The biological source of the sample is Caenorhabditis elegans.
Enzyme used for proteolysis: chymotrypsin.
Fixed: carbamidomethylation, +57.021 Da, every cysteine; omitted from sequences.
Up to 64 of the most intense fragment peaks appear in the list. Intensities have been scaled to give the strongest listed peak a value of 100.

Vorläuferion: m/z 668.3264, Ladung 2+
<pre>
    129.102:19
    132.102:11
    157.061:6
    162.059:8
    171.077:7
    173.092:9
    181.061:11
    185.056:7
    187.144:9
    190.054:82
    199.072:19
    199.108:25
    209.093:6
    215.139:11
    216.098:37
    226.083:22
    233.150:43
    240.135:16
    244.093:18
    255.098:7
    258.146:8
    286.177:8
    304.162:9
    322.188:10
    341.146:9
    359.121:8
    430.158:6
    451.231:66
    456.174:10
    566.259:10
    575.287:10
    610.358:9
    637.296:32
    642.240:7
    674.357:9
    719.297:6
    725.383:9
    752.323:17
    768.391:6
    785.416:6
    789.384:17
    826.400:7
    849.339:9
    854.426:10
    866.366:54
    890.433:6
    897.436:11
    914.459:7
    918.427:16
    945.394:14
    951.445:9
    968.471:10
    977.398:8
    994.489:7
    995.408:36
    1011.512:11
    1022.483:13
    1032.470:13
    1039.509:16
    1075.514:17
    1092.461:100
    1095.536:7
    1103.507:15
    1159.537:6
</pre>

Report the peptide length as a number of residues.
The peptide is 11 residues long.

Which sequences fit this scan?
(+42.01)-M(+15.99)EKKVDENATL (fairly high)

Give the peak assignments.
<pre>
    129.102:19 [unknown]
    132.102:11 [y(1)]
    157.061:6 [unknown]
    162.059:8 [a(1)]
    171.077:7 [unknown]
    173.092:9 [unknown]
    181.061:11 [unknown]
    185.056:7 [unknown]
    187.144:9 [unknown]
    190.054:82 [b(1)]
    199.072:19 [unknown]
    199.108:25 [unknown]
    209.093:6 [unknown]
    215.139:11 [y(2)-H2O]
    216.098:37 [unknown]
    226.083:22 [unknown]
    233.150:43 [y(2)]
    240.135:16 [unknown]
    244.093:18 [unknown]
    255.098:7 [b(2)-CH4SO]
    258.146:8 [unknown]
    286.177:8 [y(3)-H2O]
    304.162:9 [unknown]
    322.188:10 [unknown]
    341.146:9 [unknown]
    359.121:8 [int. DEN]
    430.158:6 [int. DENA]
    451.231:66 [unknown]
    456.174:10 [unknown]
    566.259:10 [unknown]
    575.287:10 [b(4)]
    610.358:9 [b(5)-CH4SO]
    637.296:32 [unknown]
    642.240:7 [unknown]
    674.357:9 [b(5)]
    719.297:6 [unknown]
    725.383:9 [b(6)-CH4SO]
    752.323:17 [unknown]
    768.391:6 [unknown]
    785.416:6 [unknown]
    789.384:17 [b(6)]
    826.400:7 [unknown]
    849.339:9 [unknown]
    854.426:10 [b(7)-CH4SO]
    866.366:54 [unknown]
    890.433:6 [a(7)]
    897.436:11 [unknown]
    914.459:7 [unknown]
    918.427:16 [b(7)]
    945.394:14 [unknown]
    951.445:9 [unknown]
    968.471:10 [b(8)-CH4SO]
    977.398:8 [unknown]
    994.489:7 [unknown]
    995.408:36 [unknown]
    1011.512:11 [unknown]
    1022.483:13 [unknown]
    1032.470:13 [b(8)]
    1039.509:16 [b(9)-CH4SO]
    1075.514:17 [a(9)]
    1092.461:100 [unknown]
    1095.536:7 [unknown]
    1103.507:15 [b(9)]
    1159.537:6 [unknown]
</pre>

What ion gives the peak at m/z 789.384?
m/z 789.384 is b(6): the first 6 residues (MEKKVD), charge 1+.